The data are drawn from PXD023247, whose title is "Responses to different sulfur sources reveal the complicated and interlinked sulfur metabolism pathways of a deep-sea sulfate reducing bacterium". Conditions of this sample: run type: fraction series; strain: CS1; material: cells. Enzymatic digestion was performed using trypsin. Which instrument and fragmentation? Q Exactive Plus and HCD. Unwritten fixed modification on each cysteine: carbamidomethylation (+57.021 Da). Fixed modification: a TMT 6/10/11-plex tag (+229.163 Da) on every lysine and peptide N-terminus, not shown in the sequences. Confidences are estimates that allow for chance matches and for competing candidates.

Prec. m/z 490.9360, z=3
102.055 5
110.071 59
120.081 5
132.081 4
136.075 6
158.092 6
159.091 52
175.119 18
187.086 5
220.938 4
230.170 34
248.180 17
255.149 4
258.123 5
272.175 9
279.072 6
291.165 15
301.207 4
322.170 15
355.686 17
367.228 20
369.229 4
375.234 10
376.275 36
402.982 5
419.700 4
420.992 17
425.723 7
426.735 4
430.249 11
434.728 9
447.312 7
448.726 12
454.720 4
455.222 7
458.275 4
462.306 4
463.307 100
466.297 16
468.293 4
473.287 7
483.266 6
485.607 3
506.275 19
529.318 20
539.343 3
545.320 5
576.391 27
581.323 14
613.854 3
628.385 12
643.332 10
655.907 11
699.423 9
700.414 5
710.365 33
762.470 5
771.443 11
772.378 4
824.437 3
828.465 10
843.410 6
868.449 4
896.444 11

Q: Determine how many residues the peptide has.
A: Peptide length = 11 residues.

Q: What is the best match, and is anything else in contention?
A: AEVVAQ[Deamidated]HMISR - 99%

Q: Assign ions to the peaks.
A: [(102.055, "imm(E)"), (110.071, "imm(H)"), (158.092, "y1-NH3"), (175.119, "y1"), (230.170, "tag ion"), (301.207, "b1"), (322.170, "y5^2+"), (375.234, "y3"), (430.249, "b2"), (483.266, "b7^2+"), (506.275, "y4"), (529.318, "b3"), (628.385, "b4"), (643.332, "y5"), (699.423, "b5"), (772.378, "y6"), (828.465, "b6"), (843.410, "y7")]

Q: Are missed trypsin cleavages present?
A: No site was missed.

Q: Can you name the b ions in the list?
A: b1, b2, b3, b4, b5, b6 and b7.